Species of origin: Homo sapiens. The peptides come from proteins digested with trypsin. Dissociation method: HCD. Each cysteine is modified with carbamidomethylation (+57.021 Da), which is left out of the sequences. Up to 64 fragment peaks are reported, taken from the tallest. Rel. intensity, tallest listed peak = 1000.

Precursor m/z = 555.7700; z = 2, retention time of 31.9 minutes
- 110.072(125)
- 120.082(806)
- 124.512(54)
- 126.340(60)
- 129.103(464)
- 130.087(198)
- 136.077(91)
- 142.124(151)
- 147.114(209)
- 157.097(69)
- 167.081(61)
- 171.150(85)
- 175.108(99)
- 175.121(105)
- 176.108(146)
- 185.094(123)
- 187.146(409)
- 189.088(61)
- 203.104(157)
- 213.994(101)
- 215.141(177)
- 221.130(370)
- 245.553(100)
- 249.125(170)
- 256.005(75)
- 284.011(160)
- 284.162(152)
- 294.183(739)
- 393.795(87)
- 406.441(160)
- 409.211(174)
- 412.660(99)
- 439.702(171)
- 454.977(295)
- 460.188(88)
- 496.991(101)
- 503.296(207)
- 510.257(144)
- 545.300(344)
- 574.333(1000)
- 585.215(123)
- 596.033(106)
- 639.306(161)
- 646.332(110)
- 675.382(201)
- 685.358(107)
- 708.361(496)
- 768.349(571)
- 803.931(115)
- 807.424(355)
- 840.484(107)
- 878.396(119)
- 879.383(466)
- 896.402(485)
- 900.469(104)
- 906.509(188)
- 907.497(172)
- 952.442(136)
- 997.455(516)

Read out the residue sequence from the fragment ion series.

For the precursor at m/z 555.7700 in charge state 2+, the neutral mass is 1109.525 Da.

Starting from water plus a proton (19.018), the y series reads from the C-terminus:
y1 147.114: +128.096 = K
y2 294.183: +147.069 = F
y3 409.211: +115.028 = perhaps D
y4 510.257: +101.046 = T
y5 639.306: +129.049 = E
y6 768.349: +129.043 = E
y7 896.402: +128.053 = Q
y8 997.455: +101.053 = T
From: last y ion; to: whole peptide (MH+); difference: 113.08 = L/I

Combined: LTQEET(115.028 Da)FK. These steps give only the mass of each gap. I and L are not distinguished.

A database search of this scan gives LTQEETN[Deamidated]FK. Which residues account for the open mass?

115.028 = N[Deamidated] (calculated 115.027)
Whole peptide: calculated 1109.524 Da, measured 1109.525.

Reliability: 90%
Annotation: 120.082 is immonium F | 129.103 is y1-H2O | 130.087 is y1-NH3 | 147.114 is y1 | 187.146 is a2 | 215.141 is b2 | 294.183 is y2 | 409.211 is y3 | 439.702 is y7-H2O++ | 510.257 is y4 | 639.306 is y5 | 768.349 is y6 | 878.396 is y7-H2O | 879.383 is y7-NH3 | 896.402 is y7 | 997.455 is y8